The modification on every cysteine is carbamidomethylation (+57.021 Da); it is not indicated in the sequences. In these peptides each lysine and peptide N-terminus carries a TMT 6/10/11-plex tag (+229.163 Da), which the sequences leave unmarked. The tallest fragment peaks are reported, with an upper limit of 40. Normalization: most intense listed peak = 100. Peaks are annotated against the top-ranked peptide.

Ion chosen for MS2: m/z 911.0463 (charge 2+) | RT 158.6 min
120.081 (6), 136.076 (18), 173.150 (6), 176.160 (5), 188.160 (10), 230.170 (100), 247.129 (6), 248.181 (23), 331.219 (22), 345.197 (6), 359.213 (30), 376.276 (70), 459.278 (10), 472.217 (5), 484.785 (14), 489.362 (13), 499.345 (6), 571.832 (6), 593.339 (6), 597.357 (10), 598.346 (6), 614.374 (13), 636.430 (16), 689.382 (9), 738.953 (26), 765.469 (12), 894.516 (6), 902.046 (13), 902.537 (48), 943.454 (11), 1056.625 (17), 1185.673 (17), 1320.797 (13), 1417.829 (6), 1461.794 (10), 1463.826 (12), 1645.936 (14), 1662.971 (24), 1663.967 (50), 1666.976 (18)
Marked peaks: 230.170 tag ion | 376.276 y1 | 902.537 precursor-17(2+) | 738.953 y10(2+) | 1056.625 b7 | 1185.673 b8 | 636.430 y3 | 489.362 y2 | 902.046 precursor-18(2+) | 1320.797 y9 | 765.469 y4 | 597.357 b3-17 | 345.197 b1 | 593.339 b8(2+) | 120.081 imm. F | 894.516 y5
Candidate peptides: {"DRLVTLEEFLK": "secure, 99%"}
Modified residues: only the fixed ones
Elemental formula: C78[13C]8H143N17[15N]2O23
Intensity explained: 53%
Backbone bonds with an ion: 7 of 10
Measured neutral mass: 1820.078 Da
Order not shown by the fragments: L3-L6

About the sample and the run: Species of origin: Homo sapiens. Sample conditions: material: lung tissue; clinical group: never-smoker lung adenocarcinoma without EGFR or ALK alteration; extract: tryptic peptides, high-pH reversed-phase fraction, global proteome; fraction: 6. The sample was digested using trypsin. Setup: Q Exactive, HCD.